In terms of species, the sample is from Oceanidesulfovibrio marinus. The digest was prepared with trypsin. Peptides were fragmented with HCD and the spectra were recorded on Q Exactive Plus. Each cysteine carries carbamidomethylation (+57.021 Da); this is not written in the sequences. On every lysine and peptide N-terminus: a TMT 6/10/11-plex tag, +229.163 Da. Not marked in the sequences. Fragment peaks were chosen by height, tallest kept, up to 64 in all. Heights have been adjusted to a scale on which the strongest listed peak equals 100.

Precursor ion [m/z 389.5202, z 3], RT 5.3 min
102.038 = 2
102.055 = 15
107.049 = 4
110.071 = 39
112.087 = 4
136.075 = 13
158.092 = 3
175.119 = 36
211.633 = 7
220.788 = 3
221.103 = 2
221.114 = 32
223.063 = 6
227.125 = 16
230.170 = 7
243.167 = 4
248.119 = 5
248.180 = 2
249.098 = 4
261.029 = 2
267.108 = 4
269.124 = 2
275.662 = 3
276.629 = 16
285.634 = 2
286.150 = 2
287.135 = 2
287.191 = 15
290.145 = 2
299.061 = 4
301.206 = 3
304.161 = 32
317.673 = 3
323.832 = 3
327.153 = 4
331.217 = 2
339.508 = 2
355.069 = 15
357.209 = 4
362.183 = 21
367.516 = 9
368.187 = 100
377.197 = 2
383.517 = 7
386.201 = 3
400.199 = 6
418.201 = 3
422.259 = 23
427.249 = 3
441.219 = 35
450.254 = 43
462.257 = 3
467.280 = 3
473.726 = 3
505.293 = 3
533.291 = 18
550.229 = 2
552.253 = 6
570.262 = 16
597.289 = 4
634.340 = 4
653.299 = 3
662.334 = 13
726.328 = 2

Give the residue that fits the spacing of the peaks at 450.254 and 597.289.
Gap of 147.035 observed, consistent with residue mass 147.035 for methionine (M) with oxidation.

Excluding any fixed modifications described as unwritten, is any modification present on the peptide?
Yes, this peptide carries oxidation on M3.

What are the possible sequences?
1) GYM[+15.9949]EHER, high

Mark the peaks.
102.06 -> imm(E); 110.07 -> imm(H); 112.09 -> imm(R-NH3); 136.08 -> imm(Y); 158.09 -> y1-NH3; 175.12 -> y1; 221.11 -> y3²⁺; 230.17 -> tag ion; 249.10 -> EH-H2O internal; 267.11 -> EH internal; 276.63 -> y4-H2O²⁺; 285.63 -> y4²⁺; 286.15 -> y2-H2O; 287.14 -> y2-NH3; 287.19 -> b1; 304.16 -> y2; 368.19 -> prec-CH4SO³⁺; 383.52 -> prec-H2O³⁺; 422.26 -> a2; 441.22 -> y3; 450.25 -> b2; 533.29 -> b3-CH4SO; 552.25 -> y4-H2O; 570.26 -> y4; 597.29 -> b3; 653.30 -> y5-CH4SO; 662.33 -> b4-CH4SO; 726.33 -> b4